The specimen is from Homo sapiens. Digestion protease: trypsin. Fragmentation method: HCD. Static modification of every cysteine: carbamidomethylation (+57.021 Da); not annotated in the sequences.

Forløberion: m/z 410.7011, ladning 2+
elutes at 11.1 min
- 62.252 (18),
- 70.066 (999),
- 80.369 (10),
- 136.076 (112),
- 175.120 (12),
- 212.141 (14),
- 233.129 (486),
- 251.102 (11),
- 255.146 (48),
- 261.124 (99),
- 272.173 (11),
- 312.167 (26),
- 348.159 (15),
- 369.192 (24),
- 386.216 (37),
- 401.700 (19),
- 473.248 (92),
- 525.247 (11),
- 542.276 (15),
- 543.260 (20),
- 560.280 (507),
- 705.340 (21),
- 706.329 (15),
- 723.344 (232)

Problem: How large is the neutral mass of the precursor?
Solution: The m/z less the proton mass (1.00728), all multiplied by 2, is 819.388 Da.

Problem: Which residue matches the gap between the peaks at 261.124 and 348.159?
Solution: Delta = 87.035; match: serine (S) (residue mass 87.032).

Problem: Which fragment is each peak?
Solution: y1 +R at 175.120, y2 +P at 272.173, y4 +GG at 386.216, y5 +S at 473.248, y6 +S at 560.280, y7 +Y at 723.344, b2 +PY at 261.124, b3 +S at 348.159, y2-NH3 at 255.146, y3-NH3 at 312.167, y4-NH3 at 369.192, y6-NH3 at 543.260, y7-H2O at 705.340, a2 at 233.129, parent-H2O^2 at 401.700, int(YS) at 251.102, imm P at 70.066, imm Y at 136.076

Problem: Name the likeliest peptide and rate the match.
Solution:
1. PYSSGGPR, probability 0.99

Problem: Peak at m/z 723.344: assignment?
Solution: mz=723.344; ion=y7; description=the last 7 residues (YSSGGPR), charge 1+

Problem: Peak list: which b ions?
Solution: b2 and b3.